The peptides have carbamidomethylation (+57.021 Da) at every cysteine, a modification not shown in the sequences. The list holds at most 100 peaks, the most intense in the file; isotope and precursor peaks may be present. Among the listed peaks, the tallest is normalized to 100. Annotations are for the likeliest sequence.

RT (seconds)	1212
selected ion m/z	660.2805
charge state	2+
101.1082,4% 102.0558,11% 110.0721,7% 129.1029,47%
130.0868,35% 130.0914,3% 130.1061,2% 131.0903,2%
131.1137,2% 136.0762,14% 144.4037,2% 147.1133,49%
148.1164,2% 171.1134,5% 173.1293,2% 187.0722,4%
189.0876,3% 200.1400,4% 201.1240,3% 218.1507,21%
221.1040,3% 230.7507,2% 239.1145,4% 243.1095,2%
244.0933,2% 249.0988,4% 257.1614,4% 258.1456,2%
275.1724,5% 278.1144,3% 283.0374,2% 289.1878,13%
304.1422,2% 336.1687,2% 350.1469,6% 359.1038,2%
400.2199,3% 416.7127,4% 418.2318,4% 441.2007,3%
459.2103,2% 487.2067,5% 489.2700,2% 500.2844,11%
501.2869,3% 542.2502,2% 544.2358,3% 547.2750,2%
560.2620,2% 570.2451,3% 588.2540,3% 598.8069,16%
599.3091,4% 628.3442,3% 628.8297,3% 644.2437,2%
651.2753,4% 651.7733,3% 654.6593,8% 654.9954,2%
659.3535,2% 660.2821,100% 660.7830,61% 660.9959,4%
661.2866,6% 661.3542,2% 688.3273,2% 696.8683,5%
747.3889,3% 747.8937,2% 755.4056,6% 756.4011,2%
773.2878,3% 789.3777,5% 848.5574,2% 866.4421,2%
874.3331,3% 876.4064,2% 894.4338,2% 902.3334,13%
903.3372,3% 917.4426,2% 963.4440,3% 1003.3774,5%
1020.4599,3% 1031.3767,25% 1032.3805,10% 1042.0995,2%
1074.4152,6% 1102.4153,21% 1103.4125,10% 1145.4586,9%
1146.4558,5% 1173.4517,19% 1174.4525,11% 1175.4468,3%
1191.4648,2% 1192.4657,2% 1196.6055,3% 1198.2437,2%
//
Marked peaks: y1 +K 147.1133, y2 +A 218.1507, y3 +A 289.1878, y4 +E 418.2318, y5 +E 547.2750, y7²⁺ +RE 416.7127, b3 +CN(-17.03)T 359.1038, b5 +ER 644.2437, b6 +E 773.2878, b7 +E 902.3334, b8 +E 1031.3767, b9 +A 1102.4153, b10 +A 1173.4517, y1-H2O 129.1029, y1-NH3 130.0868, y2-H2O 200.1400, y2-NH3 201.1240, y4-H2O 400.2199, a7 874.3331, a8 1003.3774, a9 1074.4152, a10 1145.4586, prec-H2O²⁺ 651.2753, prec²⁺ 660.2821, int. EREE 544.2358, Imm-K 101.1082, Imm-E 102.0558, y1-H2O isotope 130.1061, y1-NH3 isotope 131.0903, y1 isotope 148.1164, prec-H2O²⁺ isotope 651.7733, prec²⁺ isotope 660.7830, prec²⁺ 2nd isotope 661.2866, b7 isotope 903.3372, b8 isotope 1032.3805, b9 isotope 1103.4125, a10 isotope 1146.4558, b10 isotope 1174.4525, b10 2nd isotope 1175.4468
ID: CN(-17.03)TEREEEAAK 0.70

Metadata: The material is from Sparus aurata. Digestion of the proteins employed trypsin. Measured on Q Exactive.